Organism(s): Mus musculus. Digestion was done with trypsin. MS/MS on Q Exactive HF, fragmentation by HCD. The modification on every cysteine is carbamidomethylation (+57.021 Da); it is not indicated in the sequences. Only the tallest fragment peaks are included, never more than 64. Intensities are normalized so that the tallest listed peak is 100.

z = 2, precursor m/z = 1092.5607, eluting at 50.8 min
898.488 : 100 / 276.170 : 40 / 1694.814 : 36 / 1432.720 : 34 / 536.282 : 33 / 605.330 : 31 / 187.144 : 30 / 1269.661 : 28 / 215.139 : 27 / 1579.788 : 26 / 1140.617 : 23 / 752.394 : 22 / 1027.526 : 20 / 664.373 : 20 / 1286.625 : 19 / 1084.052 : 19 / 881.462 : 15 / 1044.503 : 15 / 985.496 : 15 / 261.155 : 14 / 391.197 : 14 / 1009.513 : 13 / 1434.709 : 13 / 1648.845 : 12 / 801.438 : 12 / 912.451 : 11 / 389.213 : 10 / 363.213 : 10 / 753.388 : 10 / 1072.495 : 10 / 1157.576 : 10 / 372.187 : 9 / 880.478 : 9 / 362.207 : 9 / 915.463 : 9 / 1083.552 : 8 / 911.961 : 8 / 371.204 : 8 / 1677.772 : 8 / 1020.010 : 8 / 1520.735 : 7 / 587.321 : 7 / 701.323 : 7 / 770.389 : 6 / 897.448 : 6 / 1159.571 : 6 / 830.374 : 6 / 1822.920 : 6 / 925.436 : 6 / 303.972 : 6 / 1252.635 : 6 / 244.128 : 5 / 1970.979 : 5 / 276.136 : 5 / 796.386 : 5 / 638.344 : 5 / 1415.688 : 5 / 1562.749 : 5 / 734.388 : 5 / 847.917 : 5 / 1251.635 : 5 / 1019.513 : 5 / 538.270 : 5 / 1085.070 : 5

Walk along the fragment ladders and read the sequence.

With a charge of 2+, the precursor at m/z 1092.5607 amounts to 2183.107 Da as a neutral molecule.

y series | from C-terminus | start H2O + H+ (19.018):
y2 261.155: +242.137 = a gap that may be E + L/I, or K + N (this step gives no order)
y3 389.213: +128.058 = Q
y4 536.282: +147.069 = F
y5 664.373: +128.091 = K
y6 801.438: +137.065 = H
y7 898.488: +97.050 = P
y8 1027.526: +129.038 = E
y9 1140.617: +113.091 = L/I
y10 1269.661: +129.044 = E
y11 1432.720: +163.059 = Y
y12 1579.788: +147.068 = F
y13 1694.814: +115.026 = D
y14 1822.920: +128.106 = K
Last y -> MH+ (whole peptide): 361.19 = residues left unassigned

b ions, from the N-terminus, starting at a proton (1.007):
b2 215.139: +214.132 = a gap that may be L/I + T (this step gives no order)
b3 362.207: +147.068 = F
b5 605.330: +243.123 = a gap that may be D + K, or R + S (this step gives no order)
b6 752.394: +147.064 = F
b7 915.463: +163.069 = Y
b8 1044.503: +129.040 = E
b9 1157.576: +113.073 = L/I
b10 1286.625: +129.049 = E
b12 1520.735: +234.110 = a gap that may be A + Y, or F + S, or H + P (this step gives no order)
b13 1648.845: +128.110 = K

From these steps alone: <gap 214.132>FKDFYELEPHKFQ<gap 242.137>. Leu and Ile weigh the same, so both are written L.

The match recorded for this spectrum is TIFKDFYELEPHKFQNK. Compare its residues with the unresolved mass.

214.132 Da is TI, whose residues add up to 214.132.
242.137 Da is NK, whose residues add up to 242.138.
The whole peptide comes to 2183.105 Da, against 2183.107 measured.

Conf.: 99%
Fragment ions: 187.144 a2 | 215.139 b2 | 244.128 y2-17 | 261.155 y2 | 276.136 internal FQ | 276.170 internal FK | 362.207 b3 | 363.213 internal PHK | 371.204 y3-18 | 372.187 y3-17 | 389.213 y3 | 391.197 internal FKD | 536.282 y4 | 587.321 b5-18 | 605.330 b5 | 638.344 internal PHKFQ | 664.373 y5 | 734.388 b6-18 | 752.394 b6 | 801.438 y6 | 847.917 y13^2+ | 881.462 y7-17 | 897.448 b7-18 | 898.488 y7 | 911.961 y14^2+ | 915.463 b7 | 985.496 y15^2+ | 1009.513 y8-18 | 1019.513 b16^2+ | 1020.010 b16^2+ M+1 | 1027.526 y8 | 1044.503 b8 | 1083.552 parent-18^2+ | 1084.052 parent-17^2+ | 1140.617 y9 | 1157.576 b9 | 1251.635 y10-18 | 1252.635 y10-17 | 1269.661 y10 | 1286.625 b10 | 1415.688 y11-17 | 1432.720 y11 | 1520.735 b12 | 1562.749 y12-17 | 1579.788 y12 | 1648.845 b13 | 1677.772 y13-17 | 1694.814 y13 | 1822.920 y14